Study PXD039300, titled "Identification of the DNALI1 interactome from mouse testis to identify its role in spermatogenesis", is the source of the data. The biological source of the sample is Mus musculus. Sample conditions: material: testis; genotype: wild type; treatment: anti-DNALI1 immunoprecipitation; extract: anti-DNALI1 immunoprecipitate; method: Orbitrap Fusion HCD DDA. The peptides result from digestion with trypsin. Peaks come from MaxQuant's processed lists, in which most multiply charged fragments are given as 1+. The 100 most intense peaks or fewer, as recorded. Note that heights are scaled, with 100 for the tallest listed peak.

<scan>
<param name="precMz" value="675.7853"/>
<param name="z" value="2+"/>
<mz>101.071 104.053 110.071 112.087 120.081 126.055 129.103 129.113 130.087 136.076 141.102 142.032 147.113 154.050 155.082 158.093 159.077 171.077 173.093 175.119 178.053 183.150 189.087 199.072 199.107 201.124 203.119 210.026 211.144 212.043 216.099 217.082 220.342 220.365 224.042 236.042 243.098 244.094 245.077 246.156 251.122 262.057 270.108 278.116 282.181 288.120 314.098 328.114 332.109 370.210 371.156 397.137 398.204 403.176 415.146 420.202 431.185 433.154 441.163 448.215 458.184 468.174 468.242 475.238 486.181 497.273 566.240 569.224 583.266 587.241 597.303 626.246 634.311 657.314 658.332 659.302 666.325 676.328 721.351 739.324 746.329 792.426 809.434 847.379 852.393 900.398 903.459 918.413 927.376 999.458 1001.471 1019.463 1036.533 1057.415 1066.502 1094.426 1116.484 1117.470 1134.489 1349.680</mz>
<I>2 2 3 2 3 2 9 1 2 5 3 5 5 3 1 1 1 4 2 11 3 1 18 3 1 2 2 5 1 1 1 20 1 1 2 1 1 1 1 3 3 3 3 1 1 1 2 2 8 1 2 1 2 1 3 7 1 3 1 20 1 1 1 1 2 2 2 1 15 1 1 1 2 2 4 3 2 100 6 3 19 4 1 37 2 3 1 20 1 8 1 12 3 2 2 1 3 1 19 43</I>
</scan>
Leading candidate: SEDTATYYC(+71.04)AR [90%]
Theoretical neutral mass: 1349.5558 Da
Share of listed intensity explained: 42%
Cleavages seen: 9 of 10
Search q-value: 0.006
Neutral mass: 1349.556 Da
Residues the ladder does not order: S1-E2
Ion assignments: imm(R-NH3) (112.087), imm(R) (129.113), imm(Y) (136.076), int. TA-H2O (155.082), y1-NH3 (158.093), int. TA (173.093), y1 (175.119), a2 (189.087), b2-H2O (199.072), b2 (217.082), int. ED (245.077), y2 (246.156), int. DTA-H2O (270.108), int. DTA (288.120), b3-H2O (314.098), b3 (332.109), y3-NH3 (403.176), b4-H2O (415.146), y3 (420.202), b4 (433.154), b5-H2O (486.181), y4-NH3 (566.240), y4 (583.266), y5 (746.329), y6 (847.379), y7-H2O (900.398), y7 (918.413), y8 (1019.463), y9-H2O (1116.484), y9-NH3 (1117.470), y9 (1134.489)